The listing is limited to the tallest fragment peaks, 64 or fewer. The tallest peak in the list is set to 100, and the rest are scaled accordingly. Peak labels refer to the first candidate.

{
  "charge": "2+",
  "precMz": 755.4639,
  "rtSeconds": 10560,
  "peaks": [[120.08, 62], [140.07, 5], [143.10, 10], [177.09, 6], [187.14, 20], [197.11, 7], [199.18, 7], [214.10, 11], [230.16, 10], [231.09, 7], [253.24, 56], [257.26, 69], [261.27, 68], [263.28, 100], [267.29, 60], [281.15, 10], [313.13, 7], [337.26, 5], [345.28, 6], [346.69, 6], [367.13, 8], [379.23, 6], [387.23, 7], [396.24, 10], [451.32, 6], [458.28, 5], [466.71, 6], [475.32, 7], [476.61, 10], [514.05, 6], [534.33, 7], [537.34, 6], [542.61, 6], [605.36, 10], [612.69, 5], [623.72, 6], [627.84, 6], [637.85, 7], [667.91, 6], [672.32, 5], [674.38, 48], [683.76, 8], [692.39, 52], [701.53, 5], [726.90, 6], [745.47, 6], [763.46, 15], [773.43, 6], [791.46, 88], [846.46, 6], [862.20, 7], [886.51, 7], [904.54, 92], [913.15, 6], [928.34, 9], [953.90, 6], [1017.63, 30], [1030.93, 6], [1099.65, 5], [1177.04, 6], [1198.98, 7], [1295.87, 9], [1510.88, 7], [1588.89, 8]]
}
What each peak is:
120.08: imm(F)
605.36: b3
674.38: b4-18
692.39: b4
791.46: b5
904.54: b6
1017.63: b7
Likeliest peptide: (+304.21)-SVNSVLLFTIL
Assignment confidence: 95%
Chemical formula: C65[13C]7H121N13[15N]2O19
Calculated monoisotopic mass: 1508.9139 Da
Precursor error: -0.4 ppm
Share of listed intensity explained: 34%
Backbone bonds with an ion: 5 of 10
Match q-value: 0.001
Observed mass: 1508.913 Da

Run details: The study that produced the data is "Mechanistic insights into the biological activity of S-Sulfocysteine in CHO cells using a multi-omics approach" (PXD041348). This sample is of Cricetulus griseus origin. For digestion, trypsin was used. Run on timsTOF Pro.